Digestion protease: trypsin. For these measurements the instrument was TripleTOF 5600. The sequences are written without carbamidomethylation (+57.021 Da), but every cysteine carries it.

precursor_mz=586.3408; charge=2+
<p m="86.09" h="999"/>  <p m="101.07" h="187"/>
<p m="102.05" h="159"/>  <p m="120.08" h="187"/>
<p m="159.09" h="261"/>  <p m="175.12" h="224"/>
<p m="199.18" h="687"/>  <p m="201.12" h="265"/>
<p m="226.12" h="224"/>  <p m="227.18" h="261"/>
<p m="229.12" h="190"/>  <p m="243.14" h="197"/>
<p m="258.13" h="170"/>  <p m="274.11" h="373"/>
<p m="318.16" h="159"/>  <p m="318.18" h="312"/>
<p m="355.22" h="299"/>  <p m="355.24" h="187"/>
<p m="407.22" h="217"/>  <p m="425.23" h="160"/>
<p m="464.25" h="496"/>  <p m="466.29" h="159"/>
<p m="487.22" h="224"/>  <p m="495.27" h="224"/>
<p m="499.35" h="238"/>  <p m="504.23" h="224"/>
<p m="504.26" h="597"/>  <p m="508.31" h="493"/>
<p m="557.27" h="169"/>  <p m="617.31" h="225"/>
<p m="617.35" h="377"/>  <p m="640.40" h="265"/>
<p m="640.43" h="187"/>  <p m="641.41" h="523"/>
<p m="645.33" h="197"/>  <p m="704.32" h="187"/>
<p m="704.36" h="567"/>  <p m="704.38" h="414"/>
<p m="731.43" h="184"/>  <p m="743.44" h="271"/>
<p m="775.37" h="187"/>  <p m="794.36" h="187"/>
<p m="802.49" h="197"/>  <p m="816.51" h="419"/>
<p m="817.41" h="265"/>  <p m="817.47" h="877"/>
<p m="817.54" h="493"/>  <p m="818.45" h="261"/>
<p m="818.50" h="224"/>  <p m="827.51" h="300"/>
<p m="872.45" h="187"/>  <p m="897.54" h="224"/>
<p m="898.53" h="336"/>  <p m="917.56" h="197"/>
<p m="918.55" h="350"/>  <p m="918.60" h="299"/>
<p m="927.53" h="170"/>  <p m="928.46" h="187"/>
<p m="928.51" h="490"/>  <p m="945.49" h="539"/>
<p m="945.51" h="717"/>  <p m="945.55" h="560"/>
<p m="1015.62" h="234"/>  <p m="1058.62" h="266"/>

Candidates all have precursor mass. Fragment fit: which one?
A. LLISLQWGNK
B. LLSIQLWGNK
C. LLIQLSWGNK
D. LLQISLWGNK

Option D: LLQISLWGNK. Matching the b and y ions to the spectrum gives 4 for A, 5 for B, 5 for C and 8 for D.

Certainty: almost certain
Explained peaks:
| m/z | ion |
|---|---|
| 86.09 | imm. L/I |
| 159.09 | imm. W |
| 199.18 | a2+ |
| 227.18 | b2+ |
| 318.18 | y3+ |
| 355.24 | b3+ |
| 464.25 | y8-H2O++ |
| 487.22 | y4-NH3+ |
| 504.26 | y4+ |
| 617.35 | y5+ |
| 704.36 | y6+ |
| 817.47 | y7+ |
| 927.53 | y8-H2O+ |
| 928.51 | y8-NH3+ |
| 945.51 | y8+ |
| 1058.62 | y9+ |